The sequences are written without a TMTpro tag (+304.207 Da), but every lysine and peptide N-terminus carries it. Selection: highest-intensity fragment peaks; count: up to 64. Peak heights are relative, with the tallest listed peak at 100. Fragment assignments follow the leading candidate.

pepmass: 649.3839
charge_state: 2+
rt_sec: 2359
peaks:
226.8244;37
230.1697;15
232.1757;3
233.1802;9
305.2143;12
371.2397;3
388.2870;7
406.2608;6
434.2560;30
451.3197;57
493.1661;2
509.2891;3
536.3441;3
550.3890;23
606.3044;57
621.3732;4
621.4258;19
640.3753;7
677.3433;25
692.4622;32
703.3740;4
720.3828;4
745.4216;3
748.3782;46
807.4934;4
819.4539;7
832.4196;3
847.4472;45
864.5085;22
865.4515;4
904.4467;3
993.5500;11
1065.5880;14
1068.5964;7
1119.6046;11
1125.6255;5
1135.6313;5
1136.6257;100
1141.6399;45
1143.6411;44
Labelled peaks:
451.32 → y1
550.39 → y2
621.43 → y3
692.46 → y4
807.49 → y5
864.51 → y6
434.26 → b1
606.30 → b3
677.34 → b4
748.38 → b5
847.45 → b6
406.26 → a1
720.38 → a5
819.45 → a6
640.38 → precursor-H2O²⁺
305.21 → whole tag
Call: EGDAAVK (almost certain, 99%)
Bonds covered: 6 of 6
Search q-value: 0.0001
Organism: Bdellovibrio bacteriovorus
Precursor neutral mass: 1296.753 Da
Residues the ladder does not order: none

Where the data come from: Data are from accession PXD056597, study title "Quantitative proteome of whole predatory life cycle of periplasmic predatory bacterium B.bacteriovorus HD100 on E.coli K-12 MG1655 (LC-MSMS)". The sample derives from Bdellovibrio bacteriovorus HD100. The sample: strain: HD100 and K-12 MG1655; material: cell pellet; genotype: wild type; medium: Ca/HEPES buffer. The protease here was trypsin. Which instrument? Orbitrap Fusion Lumos.